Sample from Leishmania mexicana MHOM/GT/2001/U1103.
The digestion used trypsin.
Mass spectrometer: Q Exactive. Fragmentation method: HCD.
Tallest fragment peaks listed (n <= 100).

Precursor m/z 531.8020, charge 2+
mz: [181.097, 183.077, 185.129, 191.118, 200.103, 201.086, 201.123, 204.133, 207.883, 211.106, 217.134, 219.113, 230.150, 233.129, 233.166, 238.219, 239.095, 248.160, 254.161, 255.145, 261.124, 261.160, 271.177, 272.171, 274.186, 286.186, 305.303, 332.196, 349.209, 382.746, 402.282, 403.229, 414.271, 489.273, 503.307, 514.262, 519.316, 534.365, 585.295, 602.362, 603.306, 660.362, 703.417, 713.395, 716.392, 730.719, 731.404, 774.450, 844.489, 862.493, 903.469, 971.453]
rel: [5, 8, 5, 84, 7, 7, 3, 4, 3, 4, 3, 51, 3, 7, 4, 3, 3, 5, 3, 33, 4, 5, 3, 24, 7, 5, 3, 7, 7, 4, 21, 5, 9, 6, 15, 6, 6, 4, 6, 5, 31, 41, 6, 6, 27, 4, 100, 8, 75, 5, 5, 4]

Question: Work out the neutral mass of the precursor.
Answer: 1061.589 Da, where the mass equals 2 times (m/z − 1.00728).

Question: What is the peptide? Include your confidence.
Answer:
1. AFLAEEVRK (very strong, 99%)

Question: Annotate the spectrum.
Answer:
731.404 y6
191.118 a2
844.489 y7
219.113 b2
660.362 y5
402.282 y3
183.077 int. AE-H2O
332.196 b3
201.086 int. AE
514.262 b5-H2O
713.395 y6-H2O
286.186 y2-NH3
403.229 b4
261.160 int. FL
185.129 int. LA
233.166 int. FL-CO

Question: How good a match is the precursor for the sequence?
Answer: The calculated m/z equals 531.8007; accordingly, the error equals +2.4 ppm.

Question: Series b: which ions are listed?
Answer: b2, b3 and b4.

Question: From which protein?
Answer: EF-hand domain-containing protein (LMXM_36_1450, E9ASR5), residues 50 to 58.

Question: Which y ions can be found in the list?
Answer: y3, y5, y6 and y7.